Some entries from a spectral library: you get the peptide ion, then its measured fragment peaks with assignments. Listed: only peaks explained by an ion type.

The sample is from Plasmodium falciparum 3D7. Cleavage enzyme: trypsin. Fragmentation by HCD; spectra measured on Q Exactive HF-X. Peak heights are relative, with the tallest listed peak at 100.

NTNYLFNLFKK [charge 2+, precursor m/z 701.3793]
peak_mz=129.10, height=100, id=y1-H2O; peak_mz=136.08, height=67, id=Imm-Y
peak_mz=188.10, height=49, id=a2; peak_mz=216.10, height=82, id=b2
peak_mz=275.21, height=17, id=y2; peak_mz=330.14, height=16, id=b3
peak_mz=375.20, height=20, id=int(LFN); peak_mz=391.20, height=10, id=int(NYL)
peak_mz=422.28, height=17, id=y3; peak_mz=476.18, height=5, id=b4-NH3
peak_mz=488.29, height=6, id=int(LFNL); peak_mz=493.20, height=17, id=b4
peak_mz=535.36, height=8, id=y4; peak_mz=644.36, height=6, id=y10^2
peak_mz=649.41, height=19, id=y5; peak_mz=692.86, height=6, id=precursor-NH3^2
peak_mz=796.47, height=46, id=y6; peak_mz=909.56, height=34, id=y7
peak_mz=1072.62, height=29, id=y8; peak_mz=1169.64, height=8, id=y9-NH3
peak_mz=1186.67, height=33, id=y9
Confidence: 99%

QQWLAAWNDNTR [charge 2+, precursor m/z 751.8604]
peak_mz=159.09, height=100, id=Imm-W; peak_mz=390.21, height=33, id=y3
peak_mz=426.18, height=41, id=b3-NH3; peak_mz=538.28, height=17, id=b4-H2O
peak_mz=539.27, height=12, id=b4-NH3; peak_mz=743.36, height=25, id=precursor-NH3^2
peak_mz=805.36, height=33, id=y6; peak_mz=876.40, height=42, id=y7
peak_mz=947.43, height=67, id=y8; peak_mz=1060.51, height=27, id=y9
peak_mz=1246.60, height=33, id=y10
Confidence: 99%

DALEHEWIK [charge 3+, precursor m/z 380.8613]
peak_mz=84.08, height=36, id=Imm-K-NH3; peak_mz=86.10, height=100, id=Imm-L/I
peak_mz=88.04, height=18, id=a1; peak_mz=129.10, height=46, id=y1-H2O
peak_mz=147.11, height=37, id=y1; peak_mz=159.08, height=60, id=a2
peak_mz=249.10, height=8, id=int(EH-H2O); peak_mz=260.20, height=8, id=y2
peak_mz=267.11, height=12, id=int(EH); peak_mz=356.69, height=13, id=y5^2
peak_mz=412.21, height=15, id=y6-H2O^2; peak_mz=446.28, height=8, id=y3
peak_mz=509.24, height=4, id=int(LEHE); peak_mz=566.27, height=3, id=int(HEWI)
peak_mz=575.32, height=8, id=y4; peak_mz=712.38, height=11, id=y5
peak_mz=841.42, height=3, id=y6
Confidence: 99%

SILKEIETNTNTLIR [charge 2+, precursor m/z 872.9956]
peak_mz=173.13, height=58, id=a2; peak_mz=175.12, height=40, id=y1
peak_mz=201.12, height=86, id=b2; peak_mz=242.19, height=62, id=int(LK)
peak_mz=314.21, height=24, id=b3; peak_mz=371.23, height=19, id=int(LKE)
peak_mz=401.29, height=11, id=y3; peak_mz=442.30, height=9, id=b4
peak_mz=553.33, height=15, id=b5-H2O; peak_mz=571.35, height=52, id=b5
peak_mz=684.43, height=20, id=b6; peak_mz=716.40, height=36, id=y12^2
peak_mz=772.94, height=22, id=y13^2; peak_mz=831.47, height=25, id=y7
peak_mz=932.52, height=61, id=y8; peak_mz=1043.54, height=12, id=y9-H2O
peak_mz=1061.56, height=87, id=y9; peak_mz=1174.65, height=90, id=y10
peak_mz=1285.69, height=10, id=y11-H2O; peak_mz=1286.65, height=15, id=y11-NH3
peak_mz=1303.70, height=100, id=y11; peak_mz=1431.79, height=35, id=y12
Confidence: 99%